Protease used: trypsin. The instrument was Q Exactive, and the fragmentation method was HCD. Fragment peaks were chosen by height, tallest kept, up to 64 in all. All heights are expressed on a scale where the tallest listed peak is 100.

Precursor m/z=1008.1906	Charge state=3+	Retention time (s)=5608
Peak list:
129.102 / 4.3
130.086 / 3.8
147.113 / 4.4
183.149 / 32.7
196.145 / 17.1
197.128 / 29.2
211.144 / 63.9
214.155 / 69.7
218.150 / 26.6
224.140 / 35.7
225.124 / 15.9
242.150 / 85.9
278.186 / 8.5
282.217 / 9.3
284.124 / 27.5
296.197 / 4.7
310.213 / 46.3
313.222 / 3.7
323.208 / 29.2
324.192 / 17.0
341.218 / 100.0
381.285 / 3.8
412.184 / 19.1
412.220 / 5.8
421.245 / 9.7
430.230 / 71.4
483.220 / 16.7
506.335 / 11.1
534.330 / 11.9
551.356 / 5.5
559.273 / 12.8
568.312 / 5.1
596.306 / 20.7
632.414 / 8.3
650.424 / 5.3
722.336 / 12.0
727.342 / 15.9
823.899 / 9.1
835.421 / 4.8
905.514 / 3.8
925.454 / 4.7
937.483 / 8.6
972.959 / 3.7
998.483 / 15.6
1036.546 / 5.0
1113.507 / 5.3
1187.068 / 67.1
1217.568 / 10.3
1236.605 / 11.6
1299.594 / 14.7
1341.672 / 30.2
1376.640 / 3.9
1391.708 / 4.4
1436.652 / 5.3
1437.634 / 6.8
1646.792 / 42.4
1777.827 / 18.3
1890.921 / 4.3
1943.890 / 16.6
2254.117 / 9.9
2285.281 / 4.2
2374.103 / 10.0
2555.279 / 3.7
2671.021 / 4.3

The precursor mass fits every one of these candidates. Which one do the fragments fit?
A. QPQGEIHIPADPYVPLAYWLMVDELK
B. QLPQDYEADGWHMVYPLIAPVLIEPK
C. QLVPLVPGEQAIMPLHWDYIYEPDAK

The peptide is QLVPLVPGEQAIMPLHWDYIYEPDAK (C).

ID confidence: highly likely
Fragment assignments:
129.102,y1-H2O
130.086,y1-NH3
147.113,y1
183.149,int. PL-CO
197.128,int. VP
211.144,int. PL
214.155,a2
218.150,y2
224.140,b2-H2O
225.124,b2-NH3
242.150,b2
284.124,int. PGE
310.213,int. LVP
313.222,a3
323.208,b3-H2O
324.192,b3-NH3
341.218,b3
412.184,int. PGEQ
412.220,y4-H2O
421.245,b4-NH3
430.230,y4
483.220,int. PGEQA
534.330,b5-NH3
551.356,b5
559.273,y5
596.306,int. PGEQAI
632.414,b6-H2O
650.424,b6
722.336,y6
823.899,y13++
835.421,y7
972.959,y16-NH3++
998.483,y8
1113.507,y9
1187.068,y20++
1236.605,y21++
1299.594,y10
1341.672,y23++
1436.652,y11
1646.792,y13
1777.827,y14
1890.921,y15